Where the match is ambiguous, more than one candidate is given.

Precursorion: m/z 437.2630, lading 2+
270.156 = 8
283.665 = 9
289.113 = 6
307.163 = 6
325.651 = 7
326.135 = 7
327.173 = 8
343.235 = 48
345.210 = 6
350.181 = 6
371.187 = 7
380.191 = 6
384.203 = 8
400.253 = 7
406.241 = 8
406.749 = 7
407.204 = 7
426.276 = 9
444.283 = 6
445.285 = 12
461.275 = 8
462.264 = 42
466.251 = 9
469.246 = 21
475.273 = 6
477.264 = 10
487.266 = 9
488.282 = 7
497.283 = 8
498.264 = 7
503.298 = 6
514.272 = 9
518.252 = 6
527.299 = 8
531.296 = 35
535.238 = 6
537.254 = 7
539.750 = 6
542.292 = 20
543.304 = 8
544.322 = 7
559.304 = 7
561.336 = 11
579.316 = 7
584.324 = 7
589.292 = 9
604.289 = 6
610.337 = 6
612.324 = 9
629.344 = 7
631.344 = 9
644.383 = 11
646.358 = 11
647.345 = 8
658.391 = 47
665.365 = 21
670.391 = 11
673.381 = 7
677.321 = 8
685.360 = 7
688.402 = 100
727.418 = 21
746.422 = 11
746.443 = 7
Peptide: [+57.0215]-KPFTPVK - 90%
Calculated mass: 872.5120 Da | Mass error: -0.6 ppm | Matched intensity: 32% | Bonds covered: 4 of 6 | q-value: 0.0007 | Protein match: Phenylalanine--tRNA ligase alpha subunit (FARSA, Q9Y285) | Residues: 343-349 | Taxon: Homo sapiens | Order not shown by the fragments: P2-F3, P5-V6
Peak identities:
270.156 = 8 ?
283.665 = 9 ?
289.113 = 6 ?
307.163 = 6 ?
325.651 = 7 ?
326.135 = 7 ?
327.173 = 8 ?
343.235 = 48 y(3)+
345.210 = 6 ?
350.181 = 6 ?
371.187 = 7 ?
380.191 = 6 ?
384.203 = 8 ?
400.253 = 7 ?
406.241 = 8 ?
406.749 = 7 ?
407.204 = 7 ?
426.276 = 9 y(4)-H2O+
444.283 = 6 y(4)+
445.285 = 12 ?
461.275 = 8 ?
462.264 = 42 ?
466.251 = 9 ?
469.246 = 21 ?
475.273 = 6 ?
477.264 = 10 ?
487.266 = 9 ?
488.282 = 7 ?
497.283 = 8 ?
498.264 = 7 ?
503.298 = 6 a(4)+
514.272 = 9 b(4)-NH3+
518.252 = 6 ?
527.299 = 8 ?
531.296 = 35 b(4)+
535.238 = 6 ?
537.254 = 7 ?
539.750 = 6 ?
542.292 = 20 ?
543.304 = 8 ?
544.322 = 7 ?
559.304 = 7 ?
561.336 = 11 ?
579.316 = 7 ?
584.324 = 7 ?
589.292 = 9 ?
604.289 = 6 ?
610.337 = 6 b(5)-H2O+
612.324 = 9 ?
629.344 = 7 ?
631.344 = 9 ?
644.383 = 11 ?
646.358 = 11 ?
647.345 = 8 ?
658.391 = 47 ?
665.365 = 21 ?
670.391 = 11 y(6)-H2O+
673.381 = 7 ?
677.321 = 8 ?
685.360 = 7 ?
688.402 = 100 y(6)+
727.418 = 21 b(6)+
746.422 = 11 ?
746.443 = 7 ?

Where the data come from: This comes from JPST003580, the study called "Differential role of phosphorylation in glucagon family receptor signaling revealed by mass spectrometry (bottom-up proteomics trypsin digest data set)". Source species: Homo sapiens. Sample details: strain: FreeStyle 293-F; material: cells; treatment: vehicle (DMSO); time: 10 min. The digest was prepared with trypsin.